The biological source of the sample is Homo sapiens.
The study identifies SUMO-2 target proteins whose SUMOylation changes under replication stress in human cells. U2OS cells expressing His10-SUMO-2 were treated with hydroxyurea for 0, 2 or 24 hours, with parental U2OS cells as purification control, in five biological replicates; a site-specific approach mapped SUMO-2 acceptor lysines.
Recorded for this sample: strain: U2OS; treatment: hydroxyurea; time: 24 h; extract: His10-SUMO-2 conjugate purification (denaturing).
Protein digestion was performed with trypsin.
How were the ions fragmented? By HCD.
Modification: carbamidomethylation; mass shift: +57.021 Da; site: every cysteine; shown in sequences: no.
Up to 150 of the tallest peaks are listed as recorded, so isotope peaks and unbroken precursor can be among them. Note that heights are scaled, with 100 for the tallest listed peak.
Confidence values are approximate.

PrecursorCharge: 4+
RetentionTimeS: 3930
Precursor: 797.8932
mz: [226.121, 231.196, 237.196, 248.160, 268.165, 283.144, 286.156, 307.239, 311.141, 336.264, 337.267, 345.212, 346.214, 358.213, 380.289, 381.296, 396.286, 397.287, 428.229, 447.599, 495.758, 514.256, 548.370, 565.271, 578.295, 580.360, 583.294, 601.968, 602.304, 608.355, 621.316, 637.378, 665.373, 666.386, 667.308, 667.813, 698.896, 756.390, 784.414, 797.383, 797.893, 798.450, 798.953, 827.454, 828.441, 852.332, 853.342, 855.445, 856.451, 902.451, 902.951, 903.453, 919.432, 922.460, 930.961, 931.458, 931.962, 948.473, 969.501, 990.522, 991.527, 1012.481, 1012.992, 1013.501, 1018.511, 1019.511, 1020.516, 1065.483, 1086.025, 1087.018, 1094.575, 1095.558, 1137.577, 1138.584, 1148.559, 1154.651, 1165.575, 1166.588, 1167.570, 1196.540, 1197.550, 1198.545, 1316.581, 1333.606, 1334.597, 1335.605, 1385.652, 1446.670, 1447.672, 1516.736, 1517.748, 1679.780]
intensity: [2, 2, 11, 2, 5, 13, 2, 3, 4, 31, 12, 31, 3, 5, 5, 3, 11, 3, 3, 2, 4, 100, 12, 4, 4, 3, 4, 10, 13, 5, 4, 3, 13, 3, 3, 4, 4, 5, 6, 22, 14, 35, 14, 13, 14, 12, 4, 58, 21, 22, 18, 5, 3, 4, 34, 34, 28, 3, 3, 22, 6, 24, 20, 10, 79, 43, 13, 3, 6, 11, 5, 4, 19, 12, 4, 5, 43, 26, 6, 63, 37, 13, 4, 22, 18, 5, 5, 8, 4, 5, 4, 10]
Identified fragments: y2 at 248.160, internal GPI at 268.165, internal YF-CO at 283.144, b2 at 286.156, internal YF at 311.141, y3 at 345.212, y3+i at 346.214, internal PIF at 358.213, b8^2 at 428.229, b10^2 at 583.294, y15^3 at 601.968, y15^3+i at 602.304, internal PIFIH at 608.355, y11^2 at 667.308, y11^2+i at 667.813, b7 at 784.414, p^4 at 797.893, a8 at 827.454, b8 at 855.445, b8+i at 856.451, y15^2 at 902.451, y15^2+i at 902.951, y15^2+2i at 903.453, y16-NH3^2 at 922.460, y16^2 at 930.961, y16^2+i at 931.458, y16^2+2i at 931.962, a9 at 990.522, a9+i at 991.527, y17^2 at 1012.481, b9 at 1018.511, b9+i at 1019.511, b9+2i at 1020.516, y18^2 at 1086.025, a10 at 1137.577, a10+i at 1138.584, b10-NH3 at 1148.559, b10 at 1165.575, b10+i at 1166.588, y19^2 at 1167.570, y10 at 1196.540, y10+i at 1197.550, y10+2i at 1198.545, y11-NH3 at 1316.581, y11 at 1333.606, b12 at 1385.652, y12 at 1446.670, y12+i at 1447.672
Top candidate: VWVRDGAAYFYGPIFIHPEETEHEPTK - 0.90
Mods: none; Formula: C150H210N36O42; Theoretical neutral mass: 3187.5403 Da; Explained intensity: 64%; Bond coverage: 12 of 26; Organism: Homo sapiens; Precursor neutral mass: 3187.544 Da; Order not shown by the fragments: V1-W2, V3-A7, P13-F15, P18-E24, T26-K27